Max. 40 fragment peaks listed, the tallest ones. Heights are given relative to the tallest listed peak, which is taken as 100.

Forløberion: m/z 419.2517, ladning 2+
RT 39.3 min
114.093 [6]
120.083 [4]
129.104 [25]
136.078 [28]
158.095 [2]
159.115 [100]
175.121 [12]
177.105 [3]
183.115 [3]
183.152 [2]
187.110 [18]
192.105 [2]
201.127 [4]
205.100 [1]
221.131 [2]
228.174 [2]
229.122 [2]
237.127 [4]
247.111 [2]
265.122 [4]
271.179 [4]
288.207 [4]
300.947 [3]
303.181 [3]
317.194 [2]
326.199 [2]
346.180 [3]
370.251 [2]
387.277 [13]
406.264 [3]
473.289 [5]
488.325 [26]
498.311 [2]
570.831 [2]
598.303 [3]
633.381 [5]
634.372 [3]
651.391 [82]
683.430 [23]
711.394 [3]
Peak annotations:
y1 +R: 175.121
y2 +I: 288.207
y3 +V: 387.277
y4 +T: 488.325
y5 +Y: 651.391
y5 2+: 326.199
b2 +SV: 187.110
y1-NH3: 158.095
y2-NH3: 271.179
y3-NH3: 370.251
y5-H2O: 633.381
y5-H2O 2+: 317.194
a2: 159.115
internal-TV-H2O: 183.115
internal-TV: 201.127
internal-YT-CO: 237.127
internal-YT-H2O: 247.111
internal-YT: 265.122
Y immonium: 136.078
Peptide: SVYTVIR
Conf.: 0.99
Theoretical neutral mass: 836.4756 Da | Intensity explained: 76% | Bond coverage: 5 of 6 | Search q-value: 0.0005 | Protein: Small ribosomal subunit protein uS10 (rpsJ, A0A1D2KGY6) | Residues: 47-53 | Organism: Brochothrix thermosphacta | Order not fixed by the main ion series: S1-V2

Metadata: Recorded for this sample: material: bacterial cells; medium: meat simulation medium; time: exponential growth phase. Protease: trypsin. The peptide ions were fragmented by HCD; the mass spectrometer was Q Exactive HF-X.